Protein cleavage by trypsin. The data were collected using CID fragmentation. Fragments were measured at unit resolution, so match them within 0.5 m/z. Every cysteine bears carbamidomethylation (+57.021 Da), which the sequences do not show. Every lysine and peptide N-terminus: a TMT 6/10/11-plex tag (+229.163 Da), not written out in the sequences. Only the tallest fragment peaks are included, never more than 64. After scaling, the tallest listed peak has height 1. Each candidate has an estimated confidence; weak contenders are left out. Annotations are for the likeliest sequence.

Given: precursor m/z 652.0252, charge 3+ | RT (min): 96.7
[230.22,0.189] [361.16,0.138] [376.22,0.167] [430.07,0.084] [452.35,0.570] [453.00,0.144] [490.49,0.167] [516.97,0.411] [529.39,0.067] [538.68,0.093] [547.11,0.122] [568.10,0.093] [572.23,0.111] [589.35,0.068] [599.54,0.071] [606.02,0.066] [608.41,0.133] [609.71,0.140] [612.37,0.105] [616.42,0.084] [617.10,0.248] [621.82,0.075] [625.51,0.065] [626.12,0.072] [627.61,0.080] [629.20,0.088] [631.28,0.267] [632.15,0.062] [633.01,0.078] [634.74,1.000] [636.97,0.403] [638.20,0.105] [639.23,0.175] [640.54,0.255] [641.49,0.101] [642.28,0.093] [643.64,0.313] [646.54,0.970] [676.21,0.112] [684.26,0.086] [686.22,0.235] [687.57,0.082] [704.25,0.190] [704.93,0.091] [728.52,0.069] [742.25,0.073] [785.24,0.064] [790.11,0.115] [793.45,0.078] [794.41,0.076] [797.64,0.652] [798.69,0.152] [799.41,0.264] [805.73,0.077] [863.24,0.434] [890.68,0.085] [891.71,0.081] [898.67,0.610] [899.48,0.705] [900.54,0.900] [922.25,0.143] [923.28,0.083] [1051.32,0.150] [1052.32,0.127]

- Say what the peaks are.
  376.22: y1
589.35: y3
452.35: y6++
516.97: y7++
704.25: y10++
797.64: y11++
361.16: b1
547.11: b2
793.45: b4
922.25: b5
1051.32: b6
626.12: b8++
790.11: b11++
686.22: y4-NH3
785.24: y5-NH3
572.23: y3-NH3 or y8-H2O++
923.28: b5 M+1
1052.32: b6 M+1

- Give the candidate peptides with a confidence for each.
  MWVFEETVNGRK (99%)

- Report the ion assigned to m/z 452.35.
  The signal at m/z 452.35 corresponds to y6++, namely the last 6 residues (TVNGRK), charge 2+.

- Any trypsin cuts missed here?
  1, located after R11.

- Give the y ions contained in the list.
  y1, y3, y6, y7, y10 and y11.

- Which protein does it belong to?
  Glycerol-3-phosphate dehydrogenase 1-like protein (Gpd1l, Q3ULJ0), residues 40 to 51.